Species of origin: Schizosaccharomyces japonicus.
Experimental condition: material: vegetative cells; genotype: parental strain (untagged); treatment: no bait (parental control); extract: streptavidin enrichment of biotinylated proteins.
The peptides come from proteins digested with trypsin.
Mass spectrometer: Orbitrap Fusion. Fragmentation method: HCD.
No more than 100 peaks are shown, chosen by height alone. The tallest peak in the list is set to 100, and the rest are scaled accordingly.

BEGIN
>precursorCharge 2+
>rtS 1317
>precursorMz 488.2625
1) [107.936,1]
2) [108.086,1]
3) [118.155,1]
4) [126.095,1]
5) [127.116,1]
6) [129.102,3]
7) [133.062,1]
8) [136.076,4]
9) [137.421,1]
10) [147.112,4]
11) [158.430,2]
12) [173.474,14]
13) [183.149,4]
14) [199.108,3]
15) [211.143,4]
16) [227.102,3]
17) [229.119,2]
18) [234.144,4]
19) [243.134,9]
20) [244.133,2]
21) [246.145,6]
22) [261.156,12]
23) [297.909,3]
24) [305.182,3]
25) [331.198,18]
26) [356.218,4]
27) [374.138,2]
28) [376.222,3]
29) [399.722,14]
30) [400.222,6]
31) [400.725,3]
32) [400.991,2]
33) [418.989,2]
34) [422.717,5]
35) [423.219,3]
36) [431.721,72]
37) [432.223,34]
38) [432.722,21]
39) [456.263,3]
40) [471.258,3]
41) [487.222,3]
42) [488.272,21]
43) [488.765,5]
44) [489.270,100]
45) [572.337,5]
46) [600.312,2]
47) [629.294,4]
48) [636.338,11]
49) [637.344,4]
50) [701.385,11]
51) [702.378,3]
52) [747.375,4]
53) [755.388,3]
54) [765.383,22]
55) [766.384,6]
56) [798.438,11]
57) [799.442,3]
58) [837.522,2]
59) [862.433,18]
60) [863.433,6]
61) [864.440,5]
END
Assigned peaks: 147.112 y_1 +K, 234.144 y_2 +S, 305.182 y_3 +A, 376.222 y_4 +A, 636.338 y_6 +M(ox)L, 765.383 y_7 +E, 862.433 y_8 +P, 431.721 y_8^2+, 211.143 b_2 +LP, 600.312 b_5 +EM(ox)L, 129.102 y_1-H2O, 572.337 y_6-CH4SO, 701.385 y_7-CH4SO, 747.375 y_7-H2O, 798.438 y_8-CH4SO, 399.722 y_8-CH4SO^2+, 422.717 y_8-H2O^2+, 183.149 a_2, 456.263 prec-CH4SO^2+, 199.108 int PE-CO, 227.102 int PE, 374.138 int PEM(ox), 487.222 int PEM(ox)L, 629.294 int PEM(ox)LAA, 400.222 y_8-CH4SO^2+ M+1, 400.725 y_8-CH4SO^2+ M+2, 423.219 y_8-H2O^2+ M+1, 432.223 y_8^2+ M+1, 432.722 y_8^2+ M+2, 637.344 y_6 M+1, 766.384 y_7 M+1, 799.442 y_8-CH4SO M+1, 863.433 y_8 M+1, 864.440 y_8 M+2
First choice: LPEM(ox)LAASK, almost certain, 99%
Molecular formula: C42H74N10O14S
Monoisotopic mass: 974.5107 Da
Mass error: -0.2 ppm
Bond coverage: 7 of 8
Measured neutral mass: 974.510 Da